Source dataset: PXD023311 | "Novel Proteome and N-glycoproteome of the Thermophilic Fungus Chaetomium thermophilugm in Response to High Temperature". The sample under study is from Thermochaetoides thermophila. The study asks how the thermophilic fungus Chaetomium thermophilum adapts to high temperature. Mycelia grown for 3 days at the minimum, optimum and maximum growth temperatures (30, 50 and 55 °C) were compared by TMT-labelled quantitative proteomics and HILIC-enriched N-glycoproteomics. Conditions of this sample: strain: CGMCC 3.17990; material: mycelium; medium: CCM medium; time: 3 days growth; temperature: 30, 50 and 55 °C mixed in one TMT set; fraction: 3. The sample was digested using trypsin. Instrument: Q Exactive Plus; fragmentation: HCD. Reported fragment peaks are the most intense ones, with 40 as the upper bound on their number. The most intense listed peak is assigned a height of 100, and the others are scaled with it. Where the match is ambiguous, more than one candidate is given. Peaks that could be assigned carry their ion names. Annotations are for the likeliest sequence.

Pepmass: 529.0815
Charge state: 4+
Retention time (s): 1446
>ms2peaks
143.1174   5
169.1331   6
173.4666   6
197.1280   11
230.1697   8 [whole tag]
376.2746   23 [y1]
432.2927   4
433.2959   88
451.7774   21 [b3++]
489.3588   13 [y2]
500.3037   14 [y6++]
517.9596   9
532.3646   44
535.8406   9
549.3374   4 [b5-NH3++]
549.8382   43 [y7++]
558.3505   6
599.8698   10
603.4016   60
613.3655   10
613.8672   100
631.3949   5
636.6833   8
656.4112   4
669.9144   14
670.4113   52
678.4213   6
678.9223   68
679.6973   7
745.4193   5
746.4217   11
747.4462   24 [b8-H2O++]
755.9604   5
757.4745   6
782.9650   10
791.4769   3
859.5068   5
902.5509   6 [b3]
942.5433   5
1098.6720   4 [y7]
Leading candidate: (tmt)-K(tmt)WEIVPWNIIK(tmt) 0.85 or (tmt)-K(tmt)WEIVPWINIK(tmt) 0.05
Two adjacent residues could be the other way round.
Modifications: a TMT 6/10/11-plex tag on the N-terminus, a TMT 6/10/11-plex tag on K1 and a TMT 6/10/11-plex tag on K11
Chemical formula: C95[13C]12H168N19[15N]3O21
Intensity explained: 22%
Backbone bonds with an ion: 5 of 10
Protein match: Mannosyltransferase (CTHT_0036170, G0S7A6)
Location: 269-279
Taxon: Chaetomium thermophilum
Measured neutral mass: 2112.297 Da
Residues whose order the peaks leave open: K1-E3, P6-I9